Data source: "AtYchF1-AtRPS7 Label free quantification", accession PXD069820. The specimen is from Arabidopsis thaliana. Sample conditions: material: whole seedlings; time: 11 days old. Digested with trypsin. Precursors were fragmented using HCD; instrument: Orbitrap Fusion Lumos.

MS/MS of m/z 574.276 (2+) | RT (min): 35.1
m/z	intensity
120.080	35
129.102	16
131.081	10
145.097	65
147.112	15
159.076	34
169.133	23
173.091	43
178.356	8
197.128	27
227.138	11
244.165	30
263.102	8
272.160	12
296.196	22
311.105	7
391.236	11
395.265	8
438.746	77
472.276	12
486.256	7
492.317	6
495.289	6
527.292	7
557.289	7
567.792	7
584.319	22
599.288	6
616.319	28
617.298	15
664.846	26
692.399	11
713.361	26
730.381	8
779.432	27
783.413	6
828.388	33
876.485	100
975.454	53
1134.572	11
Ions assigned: 145.10: a2 | 975.45: y8 | 173.09: b2 | 120.08: imm F | 828.39: y7 | 244.17: y2 | 713.36: y6 | 584.32: y5 | 129.10: y1-H2O | 147.11: y1 | 227.14: y2-NH3 | 527.29: y4
Match: TAFDEGPWPK
Est. probability: 99%
Runners-up: -
Matched intensity: 40%
Cleavages seen: 7 of 9
Residues the ladder does not order: T1-A2, P7-W8